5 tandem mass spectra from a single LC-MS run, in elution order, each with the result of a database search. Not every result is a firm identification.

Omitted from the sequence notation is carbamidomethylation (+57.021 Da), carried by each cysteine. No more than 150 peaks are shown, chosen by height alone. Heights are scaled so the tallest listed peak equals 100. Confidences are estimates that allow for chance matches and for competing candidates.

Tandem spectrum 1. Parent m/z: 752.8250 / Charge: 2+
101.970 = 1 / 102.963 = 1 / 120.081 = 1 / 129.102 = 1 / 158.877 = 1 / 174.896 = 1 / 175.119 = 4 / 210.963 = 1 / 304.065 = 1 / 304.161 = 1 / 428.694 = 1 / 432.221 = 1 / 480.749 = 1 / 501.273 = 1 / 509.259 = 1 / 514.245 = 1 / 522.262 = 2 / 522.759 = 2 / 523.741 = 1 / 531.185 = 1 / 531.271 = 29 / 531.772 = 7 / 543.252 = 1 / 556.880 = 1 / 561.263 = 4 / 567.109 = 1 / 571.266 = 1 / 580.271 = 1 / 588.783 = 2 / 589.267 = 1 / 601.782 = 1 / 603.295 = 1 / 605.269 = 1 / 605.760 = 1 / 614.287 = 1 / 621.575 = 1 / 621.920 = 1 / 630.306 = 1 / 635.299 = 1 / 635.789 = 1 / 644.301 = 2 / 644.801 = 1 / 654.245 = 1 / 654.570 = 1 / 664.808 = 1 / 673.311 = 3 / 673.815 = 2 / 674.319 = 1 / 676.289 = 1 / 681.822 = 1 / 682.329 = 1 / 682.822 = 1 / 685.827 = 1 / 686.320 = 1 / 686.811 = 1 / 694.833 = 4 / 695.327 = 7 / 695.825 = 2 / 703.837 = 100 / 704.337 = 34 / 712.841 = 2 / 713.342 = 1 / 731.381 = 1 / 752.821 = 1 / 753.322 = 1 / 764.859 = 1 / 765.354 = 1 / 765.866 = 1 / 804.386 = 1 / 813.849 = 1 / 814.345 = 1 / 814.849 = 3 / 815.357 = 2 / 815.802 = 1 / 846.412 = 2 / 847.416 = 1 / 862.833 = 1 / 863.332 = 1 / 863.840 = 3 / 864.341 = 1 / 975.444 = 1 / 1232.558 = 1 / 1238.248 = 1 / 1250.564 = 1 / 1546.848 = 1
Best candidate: FT(+79.97)DTRKDEQER
Probability correct: 0.98
Error: -0.0 ppm; Source protein: Elongation factor 2 (EEF2, P13639); Location: 56-66; Stretches of unproven order: F1-T2
Peaks accounted for: 120.08 [immonium F], 175.12 [y1], 304.16 [y2], 432.22 [y3], 480.75 [y7++], 522.26 [y8-H2O++], 522.76 [y8-NH3++], 531.27 [y8++], 531.77 [y8++ 13C], 543.25 [y4-H2O], 561.26 [y4], 580.27 [y9-NH3++], 588.78 [y9++], 603.30 [b5-H3PO4], 630.31 [y10-H3PO4++], 676.29 [y5], 703.84 [prec-H3PO4++], 704.34 [prec-H3PO4++ 13C], 731.38 [b6-H3PO4], 752.82 [prec++], 753.32 [prec++ 13C], 804.39 [y6], 846.41 [b7-H3PO4], 847.42 [b7-H3PO4 13C], 1232.56 [b10-H3PO4]

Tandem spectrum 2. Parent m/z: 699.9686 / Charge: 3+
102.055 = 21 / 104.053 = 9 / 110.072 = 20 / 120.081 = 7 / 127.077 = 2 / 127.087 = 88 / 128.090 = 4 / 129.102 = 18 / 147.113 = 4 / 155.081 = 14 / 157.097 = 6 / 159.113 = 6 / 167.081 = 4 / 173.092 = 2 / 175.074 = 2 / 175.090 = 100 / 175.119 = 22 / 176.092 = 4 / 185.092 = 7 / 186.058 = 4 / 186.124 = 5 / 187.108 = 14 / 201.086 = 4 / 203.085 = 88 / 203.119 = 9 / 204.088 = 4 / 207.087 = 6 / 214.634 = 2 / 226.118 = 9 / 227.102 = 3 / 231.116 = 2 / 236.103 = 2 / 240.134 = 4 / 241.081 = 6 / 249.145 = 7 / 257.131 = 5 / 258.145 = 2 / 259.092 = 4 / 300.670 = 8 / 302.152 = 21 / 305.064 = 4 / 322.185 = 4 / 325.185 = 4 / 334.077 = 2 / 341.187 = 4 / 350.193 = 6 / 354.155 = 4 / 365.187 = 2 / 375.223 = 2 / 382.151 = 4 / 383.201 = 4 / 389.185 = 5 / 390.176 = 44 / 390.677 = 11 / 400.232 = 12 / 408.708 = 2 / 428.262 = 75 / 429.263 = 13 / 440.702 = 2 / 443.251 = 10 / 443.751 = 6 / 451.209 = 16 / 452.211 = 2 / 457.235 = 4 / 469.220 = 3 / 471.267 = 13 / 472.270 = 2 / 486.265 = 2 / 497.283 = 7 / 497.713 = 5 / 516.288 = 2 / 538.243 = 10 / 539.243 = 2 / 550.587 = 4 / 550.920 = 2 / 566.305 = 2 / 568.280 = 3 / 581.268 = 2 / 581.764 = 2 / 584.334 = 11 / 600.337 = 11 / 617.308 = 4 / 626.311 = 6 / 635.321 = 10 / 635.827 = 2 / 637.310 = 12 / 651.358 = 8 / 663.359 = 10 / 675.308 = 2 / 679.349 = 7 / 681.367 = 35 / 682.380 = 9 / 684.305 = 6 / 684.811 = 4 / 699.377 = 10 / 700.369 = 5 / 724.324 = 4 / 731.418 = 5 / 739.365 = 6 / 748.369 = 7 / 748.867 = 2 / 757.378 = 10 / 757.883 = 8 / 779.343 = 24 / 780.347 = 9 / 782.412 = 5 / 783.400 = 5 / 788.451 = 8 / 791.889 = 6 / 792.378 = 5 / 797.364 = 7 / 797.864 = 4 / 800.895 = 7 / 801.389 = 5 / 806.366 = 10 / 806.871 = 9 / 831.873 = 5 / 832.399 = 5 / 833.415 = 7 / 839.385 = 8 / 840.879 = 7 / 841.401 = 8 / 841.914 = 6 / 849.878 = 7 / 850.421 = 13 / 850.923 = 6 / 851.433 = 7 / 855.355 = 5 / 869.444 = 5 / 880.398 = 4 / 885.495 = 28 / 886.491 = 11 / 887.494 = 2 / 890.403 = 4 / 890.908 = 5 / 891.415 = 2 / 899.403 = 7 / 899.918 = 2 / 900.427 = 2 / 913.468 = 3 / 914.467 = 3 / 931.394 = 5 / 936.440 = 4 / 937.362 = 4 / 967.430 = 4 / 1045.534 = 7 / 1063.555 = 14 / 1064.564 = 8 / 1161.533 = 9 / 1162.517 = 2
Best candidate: AMVSPFHS(+79.97)PPSTPSS(+79.97)PGVR
Probability correct: 0.98
Error: +2.3 ppm; Source protein: CapZ-interacting protein (RCSD1, Q6JBY9); Location: 113-131; Stretches of unproven order: A1-M2, P5-S8, P13-S15, P16-V18
Peaks accounted for: 104.05 [immonium M], 110.07 [immonium H], 120.08 [immonium F], 127.09 [PG-CO internal], 128.09 [PG-CO internal 13C], 129.10 [GV-CO internal], 155.08 [PG internal], 157.10 [GV internal], 159.11 [VS-CO internal], 167.08 [SP-H2O internal], 175.09 [a2], 175.12 [y1], 176.09 [a2 13C], 185.09 [SP internal], 187.11 [VS internal], 203.09 [b2], 203.12 [MV-CO internal], 204.09 [b2 13C], 214.63 [y4++], 231.12 [MV internal], 249.15 [y5-H3PO4++], 302.15 [b3], 305.06 [HS(+79.97) internal], 341.19 [y7-H3PO4++], 389.19 [b4], 390.18 [y7++], 390.68 [y7++ 13C], 428.26 [y4], 429.26 [y4 13C], 440.70 [y8++], 469.22 [SPFH internal], 497.28 [y5-H3PO4], 581.27 [y11++], 581.76 [y11++ 13C], 681.37 [y7-H3PO4], 684.31 [y13-H3PO4++], 684.81 [y13-H3PO4++ 13C], 779.34 [y7], 780.35 [y7 13C], 782.41 [y8-H3PO4], 806.37 [y15-H3PO4++], 806.87 [y15-H3PO4++ 13C], 839.39 [b8-H3PO4], 849.88 [y16-H3PO4++], 855.36 [y15++], 869.44 [y9-H3PO4], 880.40 [y8], 936.44 [b9-H3PO4], 937.36 [b8], 967.43 [y9], 1063.56 [y11-H3PO4], 1064.56 [y11-H3PO4 13C], 1161.53 [y11]

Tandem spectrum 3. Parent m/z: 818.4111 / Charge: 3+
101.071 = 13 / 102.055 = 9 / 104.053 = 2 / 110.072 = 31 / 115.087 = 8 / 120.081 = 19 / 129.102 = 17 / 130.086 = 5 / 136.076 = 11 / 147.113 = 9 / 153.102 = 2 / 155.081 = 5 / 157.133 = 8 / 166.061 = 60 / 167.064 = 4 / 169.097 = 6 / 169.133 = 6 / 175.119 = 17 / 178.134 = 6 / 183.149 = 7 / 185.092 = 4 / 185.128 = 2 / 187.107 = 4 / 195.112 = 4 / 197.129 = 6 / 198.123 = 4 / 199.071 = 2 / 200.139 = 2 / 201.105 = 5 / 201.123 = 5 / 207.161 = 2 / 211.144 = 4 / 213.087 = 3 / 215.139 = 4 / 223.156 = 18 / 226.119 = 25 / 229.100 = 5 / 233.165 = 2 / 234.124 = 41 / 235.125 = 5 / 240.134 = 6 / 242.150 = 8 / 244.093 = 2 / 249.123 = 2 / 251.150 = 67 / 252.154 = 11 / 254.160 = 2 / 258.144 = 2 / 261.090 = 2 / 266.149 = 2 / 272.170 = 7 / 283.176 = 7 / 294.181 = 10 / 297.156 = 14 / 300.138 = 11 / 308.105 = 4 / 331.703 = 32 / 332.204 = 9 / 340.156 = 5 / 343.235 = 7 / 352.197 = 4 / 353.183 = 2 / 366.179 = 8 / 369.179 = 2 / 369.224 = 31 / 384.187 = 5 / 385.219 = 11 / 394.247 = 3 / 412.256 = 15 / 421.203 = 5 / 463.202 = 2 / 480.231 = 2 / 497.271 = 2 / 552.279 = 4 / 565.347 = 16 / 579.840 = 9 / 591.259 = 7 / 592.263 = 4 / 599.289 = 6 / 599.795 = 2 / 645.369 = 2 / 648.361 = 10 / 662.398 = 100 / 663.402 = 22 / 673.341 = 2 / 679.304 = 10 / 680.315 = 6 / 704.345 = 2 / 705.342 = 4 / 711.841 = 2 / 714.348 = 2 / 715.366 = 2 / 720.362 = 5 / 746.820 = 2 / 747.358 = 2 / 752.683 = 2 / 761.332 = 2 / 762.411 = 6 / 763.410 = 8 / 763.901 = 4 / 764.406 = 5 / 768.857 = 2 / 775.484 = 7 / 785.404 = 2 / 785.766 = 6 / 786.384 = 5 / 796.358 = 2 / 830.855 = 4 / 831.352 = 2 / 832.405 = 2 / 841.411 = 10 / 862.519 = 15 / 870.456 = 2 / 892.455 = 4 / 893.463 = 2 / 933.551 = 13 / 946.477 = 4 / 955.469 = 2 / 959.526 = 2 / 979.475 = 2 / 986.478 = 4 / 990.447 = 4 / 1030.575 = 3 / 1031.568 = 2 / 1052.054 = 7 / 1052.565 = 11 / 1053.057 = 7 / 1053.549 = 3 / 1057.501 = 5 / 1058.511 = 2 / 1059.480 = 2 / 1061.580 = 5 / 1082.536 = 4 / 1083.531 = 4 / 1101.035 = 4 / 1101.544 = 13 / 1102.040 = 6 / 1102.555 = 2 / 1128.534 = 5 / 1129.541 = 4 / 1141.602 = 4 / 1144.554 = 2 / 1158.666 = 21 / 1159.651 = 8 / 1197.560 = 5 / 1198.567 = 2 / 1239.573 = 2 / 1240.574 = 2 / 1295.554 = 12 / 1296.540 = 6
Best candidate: VERPPS(+79.97)PFSM(+15.99)APQASLPPVPPR
Probability correct: 0.90
Next best: VERPPSPFS(+79.97)M(+15.99)APQASLPPVPPR, probability 0.10
Error: +5.7 ppm; Source protein: E3 ubiquitin-protein ligase CBL (CBL, P22681); Location: 478-499; Stretches of unproven order: V1-R3, P5-F8, S9-A11, P12-Q13, P18-V19
Peaks accounted for, taking the likeliest candidate: 101.07 [immonium Q], 102.06 [immonium E], 104.05 [immonium M], 120.08 [immonium F], 175.12 [y1], 201.12 [a2], 254.16 [y2-H2O], 272.17 [y2], 283.18 [y5++], 294.18 [PPV internal], 297.16 [APQ internal], 331.70 [y6++], 332.20 [y6++ 13C], 352.20 [y3-NH3], 369.22 [y3], 384.19 [PQAS internal], 385.22 [b3], 497.27 [PQASL internal], 565.35 [y5], 579.84 [y11++], 599.29 [b11-H3PO4++], 599.80 [b11-H3PO4++ 13C], 645.37 [y6-NH3], 662.40 [y6], 663.40 [y6 13C], 711.84 [b13-H3PO4++], 747.36 [b14-H3PO4++], 775.48 [y7], 796.36 [b14++], 830.86 [b15-H2O++], 831.35 [b15-H2O++ 13C], 862.52 [y8], 933.55 [y9], 986.48 [y18++], 990.45 [b8], 1059.48 [b9-H2O], 1158.67 [y11], 1197.56 [b11-H3PO4], 1198.57 [b11-H3PO4 13C], 1295.55 [b11]

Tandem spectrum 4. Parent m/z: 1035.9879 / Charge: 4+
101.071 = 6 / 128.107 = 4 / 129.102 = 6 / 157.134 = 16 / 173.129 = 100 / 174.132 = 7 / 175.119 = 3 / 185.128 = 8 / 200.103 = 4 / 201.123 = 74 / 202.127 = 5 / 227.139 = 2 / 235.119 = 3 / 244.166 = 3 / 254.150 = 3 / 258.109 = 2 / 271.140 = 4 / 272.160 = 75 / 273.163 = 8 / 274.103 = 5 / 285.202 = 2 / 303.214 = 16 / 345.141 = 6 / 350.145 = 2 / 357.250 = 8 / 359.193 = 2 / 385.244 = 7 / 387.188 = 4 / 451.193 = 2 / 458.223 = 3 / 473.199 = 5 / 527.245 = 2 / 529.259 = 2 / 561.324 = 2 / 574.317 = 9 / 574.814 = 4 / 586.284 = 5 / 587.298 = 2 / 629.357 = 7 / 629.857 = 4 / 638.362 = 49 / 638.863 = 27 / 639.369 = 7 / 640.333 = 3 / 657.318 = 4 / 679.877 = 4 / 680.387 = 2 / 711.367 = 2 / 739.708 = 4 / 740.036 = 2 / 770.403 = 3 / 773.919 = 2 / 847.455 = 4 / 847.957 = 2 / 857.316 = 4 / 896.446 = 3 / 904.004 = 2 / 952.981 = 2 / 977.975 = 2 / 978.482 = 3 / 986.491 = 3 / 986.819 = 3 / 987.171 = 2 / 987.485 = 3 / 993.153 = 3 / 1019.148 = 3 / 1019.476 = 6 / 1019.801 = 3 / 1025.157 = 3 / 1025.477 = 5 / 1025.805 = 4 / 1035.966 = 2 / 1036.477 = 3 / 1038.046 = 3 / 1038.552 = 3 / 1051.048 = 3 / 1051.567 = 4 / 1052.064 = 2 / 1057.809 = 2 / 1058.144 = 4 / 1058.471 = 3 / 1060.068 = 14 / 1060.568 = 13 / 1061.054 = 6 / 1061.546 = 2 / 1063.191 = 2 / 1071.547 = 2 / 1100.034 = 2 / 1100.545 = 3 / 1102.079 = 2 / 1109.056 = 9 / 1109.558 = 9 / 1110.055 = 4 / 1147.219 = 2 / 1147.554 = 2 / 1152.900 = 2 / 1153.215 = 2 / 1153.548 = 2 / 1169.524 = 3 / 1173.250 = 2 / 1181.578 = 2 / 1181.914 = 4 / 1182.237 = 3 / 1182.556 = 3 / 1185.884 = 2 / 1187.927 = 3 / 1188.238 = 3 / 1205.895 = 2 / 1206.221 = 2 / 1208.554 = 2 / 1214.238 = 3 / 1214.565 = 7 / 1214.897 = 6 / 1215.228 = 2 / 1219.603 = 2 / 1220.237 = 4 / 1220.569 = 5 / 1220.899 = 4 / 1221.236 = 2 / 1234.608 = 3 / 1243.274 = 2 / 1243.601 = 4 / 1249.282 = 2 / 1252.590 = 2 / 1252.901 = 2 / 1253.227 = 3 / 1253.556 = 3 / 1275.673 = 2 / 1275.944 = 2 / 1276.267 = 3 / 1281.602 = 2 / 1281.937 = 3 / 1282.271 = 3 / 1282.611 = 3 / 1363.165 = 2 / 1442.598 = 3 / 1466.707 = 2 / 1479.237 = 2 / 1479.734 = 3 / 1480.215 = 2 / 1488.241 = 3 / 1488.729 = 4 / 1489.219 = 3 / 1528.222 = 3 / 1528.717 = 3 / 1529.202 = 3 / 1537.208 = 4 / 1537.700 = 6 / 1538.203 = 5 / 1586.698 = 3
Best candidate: TVAISDAAQLPHDYCTT(+79.97)PGGTLFSTT(+79.97)PGGTRIIYDRK
Probability correct: 0.45
Next best: TVAISDAAQLPHDY(+79.97)CTTPGGTLFSTT(+79.97)PGGTRIIYDRK, probability 0.15; TVAISDAAQLPHDYCTT(+79.97)PGGTLFS(+79.97)TTPGGTRIIYDRK, probability 0.10; TVAISDAAQLPHDYCT(+79.97)TPGGTLFSTT(+79.97)PGGTRIIYDRK, probability 0.05; something else, probability 0.25
Peaks accounted for, taking the likeliest candidate: 101.07 [immonium Q], 129.10 [y1-H2O], 157.13 [AI-CO internal], 173.13 [a2], 174.13 [a2 13C], 185.13 [AI internal], 200.10 [AQ internal], 201.12 [b2], 202.13 [b2 13C], 235.12 [PH internal], 244.17 [a3], 254.15 [b3-H2O], 258.11 [DAA internal], 271.14 [AAQ internal], 272.16 [b3], 273.16 [b3 13C], 274.10 [SDA internal], 285.20 [y2-H2O], 303.21 [y2], 345.14 [SDAA internal], 350.15 [PHD internal], 357.25 [a4], 385.24 [b4], 387.19 [AISD internal], 561.32 [y9++], 587.30 [b6], 629.36 [y11-H2O++], 629.86 [y11-H2O++ 13C], 638.36 [y11++], 638.86 [y11++ 13C], 639.37 [y11++ 13C2], 640.33 [b7-H2O], 679.88 [y12-H3PO4++], 711.37 [b8-H2O], 739.71 [y20+++], 740.04 [y20+++ 13C], 773.92 [y14-H3PO4++], 847.46 [y15-H3PO4++], 847.96 [y15-H3PO4++ 13C], 896.45 [y15++], 904.00 [y16-H3PO4++], 952.98 [y16++], 1057.81 [y27+++], 1058.14 [y27+++ 13C], 1058.47 [y27+++ 13C2], 1060.07 [y20-H3PO4++], 1060.57 [y20-H3PO4++ 13C], 1109.06 [y20++], 1109.56 [y20++ 13C], 1110.06 [y20++ 13C2], 1252.90 [y33+++], 1253.23 [y33+++ 13C], 1253.56 [y33+++ 13C2], 1537.21 [y27-H3PO4++], 1537.70 [y27-H3PO4++ 13C], 1538.20 [y27-H3PO4++ 13C2]

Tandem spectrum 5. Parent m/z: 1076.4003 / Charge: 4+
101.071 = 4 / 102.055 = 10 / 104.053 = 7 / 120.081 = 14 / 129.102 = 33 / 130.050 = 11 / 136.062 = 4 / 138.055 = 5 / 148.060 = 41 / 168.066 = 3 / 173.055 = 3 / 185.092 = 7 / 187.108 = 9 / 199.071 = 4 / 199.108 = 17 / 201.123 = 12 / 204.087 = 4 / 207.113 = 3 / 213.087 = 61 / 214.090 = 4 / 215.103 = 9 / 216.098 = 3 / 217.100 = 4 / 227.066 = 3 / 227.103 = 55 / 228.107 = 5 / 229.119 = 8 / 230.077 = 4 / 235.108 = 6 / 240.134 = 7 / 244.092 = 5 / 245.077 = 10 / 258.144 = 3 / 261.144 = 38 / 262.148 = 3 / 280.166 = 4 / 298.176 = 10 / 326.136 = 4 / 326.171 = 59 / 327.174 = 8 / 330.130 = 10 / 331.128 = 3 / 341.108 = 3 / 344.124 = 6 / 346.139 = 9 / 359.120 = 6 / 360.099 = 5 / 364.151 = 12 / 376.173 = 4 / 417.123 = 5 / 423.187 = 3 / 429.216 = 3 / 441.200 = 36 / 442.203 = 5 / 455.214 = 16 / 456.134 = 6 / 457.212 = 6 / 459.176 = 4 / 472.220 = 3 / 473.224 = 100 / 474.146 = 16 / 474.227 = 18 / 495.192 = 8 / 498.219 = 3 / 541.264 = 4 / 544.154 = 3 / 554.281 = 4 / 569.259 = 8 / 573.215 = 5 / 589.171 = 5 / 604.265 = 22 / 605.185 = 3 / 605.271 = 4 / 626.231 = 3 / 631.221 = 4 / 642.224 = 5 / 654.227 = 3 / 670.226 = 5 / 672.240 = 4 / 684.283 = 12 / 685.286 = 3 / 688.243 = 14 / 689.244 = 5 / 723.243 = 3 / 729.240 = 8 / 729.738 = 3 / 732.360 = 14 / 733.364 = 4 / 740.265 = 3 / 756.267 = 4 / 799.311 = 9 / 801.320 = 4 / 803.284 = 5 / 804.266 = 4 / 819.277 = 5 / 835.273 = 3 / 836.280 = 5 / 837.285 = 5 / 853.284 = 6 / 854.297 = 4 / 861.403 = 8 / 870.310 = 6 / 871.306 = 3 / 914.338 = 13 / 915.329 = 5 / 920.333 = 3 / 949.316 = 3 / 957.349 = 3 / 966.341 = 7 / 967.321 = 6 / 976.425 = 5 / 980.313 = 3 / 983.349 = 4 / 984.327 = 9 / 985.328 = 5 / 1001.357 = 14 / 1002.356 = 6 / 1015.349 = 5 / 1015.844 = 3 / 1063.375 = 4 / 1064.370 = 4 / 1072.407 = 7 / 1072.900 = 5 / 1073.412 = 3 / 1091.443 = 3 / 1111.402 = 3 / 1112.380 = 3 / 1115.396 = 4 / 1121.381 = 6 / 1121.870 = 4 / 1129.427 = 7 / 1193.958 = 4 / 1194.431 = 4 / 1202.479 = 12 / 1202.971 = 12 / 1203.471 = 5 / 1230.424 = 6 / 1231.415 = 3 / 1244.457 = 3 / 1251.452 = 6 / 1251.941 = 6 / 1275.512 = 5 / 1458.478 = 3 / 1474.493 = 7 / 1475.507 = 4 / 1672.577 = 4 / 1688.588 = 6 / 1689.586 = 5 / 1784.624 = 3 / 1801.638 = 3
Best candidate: FSEMM(+15.99)NNMGGDEDVDLPEVDGADDDSQDS(+79.97)DDEKMPDLE
Probability correct: 0.85
Next best: FSEMM(+15.99)NNMGGDEDVDLPEVDGADDDS(+79.97)QDSDDEKMPDLE, probability 0.10
Error: +3.0 ppm; Source protein: Prostaglandin E synthase 3 (PTGES3, Q15185); Location: 123-160; Stretches of unproven order: F1-S2, E12-D13, V14-D15, P17-D30
Peaks accounted for, taking the likeliest candidate: 101.07 [immonium Q], 102.06 [immonium E], 104.05 [immonium M], 120.08 [immonium F], 130.05 [y1-H2O], 148.06 [y1], 173.06 [GD internal], 185.09 [PD-CO internal], 187.11 [DV-CO internal], 199.11 [PE-CO internal], 201.12 [DL-CO internal], 207.11 [a2], 213.09 [PD internal], 214.09 [PD internal 13C], 215.10 [DV internal], 216.10 [SQ internal], 217.10 [b2-H2O], 227.07 [DE-H2O internal], 227.10 [PE internal], 228.11 [PE internal 13C], 229.12 [DL internal], 230.08 [GGD internal], 235.11 [b2], 240.13 [EK-H2O internal], 244.09 [QD internal], 245.08 [DE internal], 258.14 [EK internal], 261.14 [y2], 262.15 [y2 13C], 326.17 [DLP internal], 327.17 [DLP internal 13C], 330.13 [DVD internal], 331.13 [DSQ internal], 346.14 [b3-H2O], 359.12 [GGDE internal], 364.15 [b3], 376.17 [y3], 417.12 [GDED internal], 441.20 [PEVD internal], 442.20 [PEVD internal 13C], 455.21 [y4-H2O], 457.21 [MPDL internal], 459.18 [DEDV internal], 472.22 [KMPD internal], 473.22 [y4], 474.23 [y4 13C], 495.19 [b4], 498.22 [PEVDG internal], 569.26 [PEVDGA internal], 604.27 [y5], 605.27 [y5 13C], 642.22 [b5], 732.36 [y6], 733.36 [y6 13C], 756.27 [b6], 853.28 [b7-NH3], 861.40 [y7], 870.31 [b7], 871.31 [b7 13C], 976.43 [y8], 983.35 [b8-H2O], 984.33 [b8-NH3], 985.33 [b8-NH3 13C], 1001.36 [b8], 1002.36 [b8 13C], 1115.40 [b10], 1230.42 [b11], 1251.45 [y22++], 1275.51 [y11-H3PO4], 1474.49 [b13], 1475.51 [b13 13C], 1688.59 [b15], 1689.59 [b15 13C]

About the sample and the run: Organism of origin: Homo sapiens. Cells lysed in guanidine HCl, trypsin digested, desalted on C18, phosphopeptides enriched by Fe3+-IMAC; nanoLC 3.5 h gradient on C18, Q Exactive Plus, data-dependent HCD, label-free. Conditions of this sample: health: multiple myeloma; strain: MM.1S; extract: phosphopeptide enrichment (Fe3+-IMAC). The enzyme used for digestion was trypsin. How were the spectra acquired? On Q Exactive Plus, using HCD.